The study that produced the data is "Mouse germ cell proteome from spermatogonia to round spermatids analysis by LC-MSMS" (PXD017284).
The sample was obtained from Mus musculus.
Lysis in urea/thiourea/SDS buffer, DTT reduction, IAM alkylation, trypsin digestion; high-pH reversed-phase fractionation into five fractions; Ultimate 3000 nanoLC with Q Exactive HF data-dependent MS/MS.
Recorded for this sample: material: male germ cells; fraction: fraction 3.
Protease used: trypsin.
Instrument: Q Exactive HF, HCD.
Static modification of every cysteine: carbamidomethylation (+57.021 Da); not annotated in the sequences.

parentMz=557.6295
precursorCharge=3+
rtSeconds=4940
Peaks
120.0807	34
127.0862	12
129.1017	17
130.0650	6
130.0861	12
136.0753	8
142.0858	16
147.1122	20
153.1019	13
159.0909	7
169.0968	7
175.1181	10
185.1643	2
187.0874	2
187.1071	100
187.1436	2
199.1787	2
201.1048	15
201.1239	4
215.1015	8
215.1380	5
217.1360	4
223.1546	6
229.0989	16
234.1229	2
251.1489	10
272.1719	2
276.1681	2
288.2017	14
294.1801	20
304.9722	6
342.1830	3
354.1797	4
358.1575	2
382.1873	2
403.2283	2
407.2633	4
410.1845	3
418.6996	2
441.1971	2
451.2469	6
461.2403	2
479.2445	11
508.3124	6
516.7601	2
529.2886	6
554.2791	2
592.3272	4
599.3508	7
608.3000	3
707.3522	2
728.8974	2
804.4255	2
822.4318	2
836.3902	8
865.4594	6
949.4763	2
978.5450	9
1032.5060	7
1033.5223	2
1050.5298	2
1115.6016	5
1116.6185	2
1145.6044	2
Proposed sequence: DVPMLHLDEITLFK
Confidence: 99%
Mods: none | Calculated mass: 1669.8749 Da | Precursor mass error: -4.9 ppm | Matched intensity: 63% | Bonds covered: 8 of 13 | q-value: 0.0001
Peaks accounted for: imm F at 120.0807 | y1-H2O at 129.1017 | y1-NH3 at 130.0861 | y1 at 147.1122 | a2 at 187.1071 | internal IT-CO at 187.1436 | internal PM-CO at 201.1048 | b2 at 215.1015 | internal IT at 215.1380 | internal LH-CO at 223.1546 | internal PM at 229.0989 | internal LH at 251.1489 | y2-H2O at 276.1681 | y2 at 294.1801 | internal PML at 342.1830 | internal LDE at 358.1575 | internal MLH at 382.1873 | y3 at 407.2633 | internal PMLH at 479.2445 | y4 at 508.3124 | internal PMLHL at 592.3272 | internal PMLHLD at 707.3522 | y12^2+ at 728.8974 | y7 at 865.4594 | y8 at 978.5450 | y9 at 1115.6016